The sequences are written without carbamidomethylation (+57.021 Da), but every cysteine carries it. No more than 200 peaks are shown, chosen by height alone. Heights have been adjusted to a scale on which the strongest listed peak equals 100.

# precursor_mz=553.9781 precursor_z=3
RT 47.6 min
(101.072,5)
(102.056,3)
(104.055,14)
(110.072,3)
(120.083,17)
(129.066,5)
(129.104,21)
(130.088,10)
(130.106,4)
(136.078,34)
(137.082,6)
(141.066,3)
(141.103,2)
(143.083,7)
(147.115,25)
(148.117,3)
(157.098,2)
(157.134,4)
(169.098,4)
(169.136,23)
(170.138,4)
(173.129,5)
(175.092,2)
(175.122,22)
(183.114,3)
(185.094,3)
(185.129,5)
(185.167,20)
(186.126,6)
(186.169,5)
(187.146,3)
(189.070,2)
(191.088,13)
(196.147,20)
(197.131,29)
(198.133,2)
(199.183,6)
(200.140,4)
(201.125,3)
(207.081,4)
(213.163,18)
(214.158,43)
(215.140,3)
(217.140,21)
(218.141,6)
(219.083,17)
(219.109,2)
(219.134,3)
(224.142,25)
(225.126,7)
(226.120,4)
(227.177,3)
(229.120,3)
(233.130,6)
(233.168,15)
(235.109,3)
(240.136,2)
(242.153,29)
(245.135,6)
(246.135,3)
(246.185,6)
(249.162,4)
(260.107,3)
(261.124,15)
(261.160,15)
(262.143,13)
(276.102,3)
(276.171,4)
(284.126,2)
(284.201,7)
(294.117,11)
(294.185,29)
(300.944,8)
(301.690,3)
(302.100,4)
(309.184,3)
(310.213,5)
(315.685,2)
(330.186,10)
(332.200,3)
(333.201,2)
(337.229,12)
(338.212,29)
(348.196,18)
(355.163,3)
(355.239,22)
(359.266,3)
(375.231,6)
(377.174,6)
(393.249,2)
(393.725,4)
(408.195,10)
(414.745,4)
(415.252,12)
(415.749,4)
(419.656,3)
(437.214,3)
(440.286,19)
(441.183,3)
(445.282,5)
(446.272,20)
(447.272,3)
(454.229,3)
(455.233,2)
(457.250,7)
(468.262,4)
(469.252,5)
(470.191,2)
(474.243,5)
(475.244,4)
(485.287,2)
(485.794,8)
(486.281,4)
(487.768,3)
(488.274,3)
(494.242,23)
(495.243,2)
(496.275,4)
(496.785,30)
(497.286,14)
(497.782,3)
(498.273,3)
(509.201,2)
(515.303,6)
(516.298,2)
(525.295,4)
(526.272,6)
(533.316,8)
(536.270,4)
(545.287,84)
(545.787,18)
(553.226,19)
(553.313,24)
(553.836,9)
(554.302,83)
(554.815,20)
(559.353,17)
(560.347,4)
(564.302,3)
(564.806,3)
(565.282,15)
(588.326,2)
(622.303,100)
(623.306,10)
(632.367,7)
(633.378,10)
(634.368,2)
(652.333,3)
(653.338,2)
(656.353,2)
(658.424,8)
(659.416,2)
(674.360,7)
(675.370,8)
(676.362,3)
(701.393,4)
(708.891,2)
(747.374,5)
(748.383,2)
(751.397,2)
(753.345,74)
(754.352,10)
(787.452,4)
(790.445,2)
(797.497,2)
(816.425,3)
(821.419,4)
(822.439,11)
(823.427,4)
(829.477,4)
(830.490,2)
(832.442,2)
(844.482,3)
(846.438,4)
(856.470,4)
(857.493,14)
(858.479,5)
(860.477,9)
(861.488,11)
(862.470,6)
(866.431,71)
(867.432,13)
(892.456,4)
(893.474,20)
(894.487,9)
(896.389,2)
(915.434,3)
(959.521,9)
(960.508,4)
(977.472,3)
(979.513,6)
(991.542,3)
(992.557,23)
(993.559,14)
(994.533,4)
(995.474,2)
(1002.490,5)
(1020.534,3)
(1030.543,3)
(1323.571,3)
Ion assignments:
| m/z | ion |
|---|---|
| 147.12 | y1+ |
| 129.10 | y1-H2O+ |
| 446.27 | y4+ |
| 559.35 | y5+ |
| 120.08 | immonium F |
| 262.14 | y2+ |
| 130.09 | y1-NH3+ |
| 959.52 | y9+ |
| 533.32 | b5+ |
| 658.42 | y6+ |
| 375.23 | y3+ |
| 515.30 | b5-H2O+ |
| 186.13 | b2+ |
| 169.10 | b2-NH3+ |
| 130.11 | y1-H2O+ 13C |
| 844.48 | y8+ |
| 447.27 | y4+ 13C |
| 102.06 | immonium E |
| 148.12 | y1+ 13C |
| 315.69 | b6++ |
| 141.10 | b3-H2O++ |
Match: GKLFSPAN[Deamidated]GEVIAIDK, 90%
Modified residues: deamidation on N8; Formula: C75H122N18O24; Monoisotopic mass: 1658.8879 Da; Matched intensity: 10%; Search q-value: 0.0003; Source protein: PTS N-acetylglucosamine transporter subunit IIABC (CKN69_05690, A0A5E9H5C4); Protein positions: 19-34; Protein's organism: Carnobacterium divergens; Residues the ladder does not order: G1-K2, L3-S5, G9-E10

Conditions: Conditions of this sample: material: bacterial cells; medium: meat simulation medium; time: exponential growth phase. Protein cleavage by trypsin. MS2 spectra: HCD, acquired on Q Exactive HF-X.